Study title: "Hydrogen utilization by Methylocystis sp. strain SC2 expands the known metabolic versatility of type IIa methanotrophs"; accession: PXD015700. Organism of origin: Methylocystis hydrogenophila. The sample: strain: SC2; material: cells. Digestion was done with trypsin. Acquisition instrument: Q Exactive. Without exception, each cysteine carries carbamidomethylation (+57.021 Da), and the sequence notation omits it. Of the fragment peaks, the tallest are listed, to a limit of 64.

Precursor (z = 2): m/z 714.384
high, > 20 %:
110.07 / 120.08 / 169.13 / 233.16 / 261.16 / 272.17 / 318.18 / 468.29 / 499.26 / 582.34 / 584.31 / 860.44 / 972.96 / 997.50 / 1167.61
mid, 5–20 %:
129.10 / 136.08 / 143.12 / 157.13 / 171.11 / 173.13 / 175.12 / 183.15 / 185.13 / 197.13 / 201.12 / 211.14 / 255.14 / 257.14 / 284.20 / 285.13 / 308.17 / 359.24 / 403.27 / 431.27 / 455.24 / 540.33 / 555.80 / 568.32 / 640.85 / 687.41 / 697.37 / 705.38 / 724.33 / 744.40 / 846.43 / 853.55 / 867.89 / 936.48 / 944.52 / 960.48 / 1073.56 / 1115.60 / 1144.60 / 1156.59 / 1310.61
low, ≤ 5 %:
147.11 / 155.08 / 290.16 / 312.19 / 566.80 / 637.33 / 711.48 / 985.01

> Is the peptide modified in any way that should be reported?
Nope.

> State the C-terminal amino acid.
R, that is, arginine.

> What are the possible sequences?
FIGIHFMNPVPR (99%)

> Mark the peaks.
110.07 [Imm-H], 120.08 [Imm-F], 143.12 [int(IG-CO)], 169.13 [int(PV-CO)], 171.11 [int(IG)], 175.12 [y1+], 197.13 [int(PV)], 233.16 [a2+], 255.14 [y2-NH3+], 257.14 [int(HF-CO)], 261.16 [b2+], 272.17 [y2+], 284.20 [int(IGI)], 285.13 [int(HF)], 308.17 [int(GIH)], 318.18 [b3+], 403.27 [a4+], 431.27 [b4+], 455.24 [int(GIHF)], 468.29 [y4+], 499.26 [y8++], 540.33 [a5+], 555.80 [y9++], 568.32 [b5+], 582.34 [y5+], 584.31 [y10++], 640.85 [y11++], 705.38 [parent-H2O++], 846.43 [b7+], 860.44 [y7+], 960.48 [b8+], 997.50 [y8+], 1156.59 [b10+], 1167.61 [y10+]

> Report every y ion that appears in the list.
y1, y2, y4, y5, y7, y8, y9, y10 and y11.

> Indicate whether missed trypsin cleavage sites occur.
Missed sites: 0.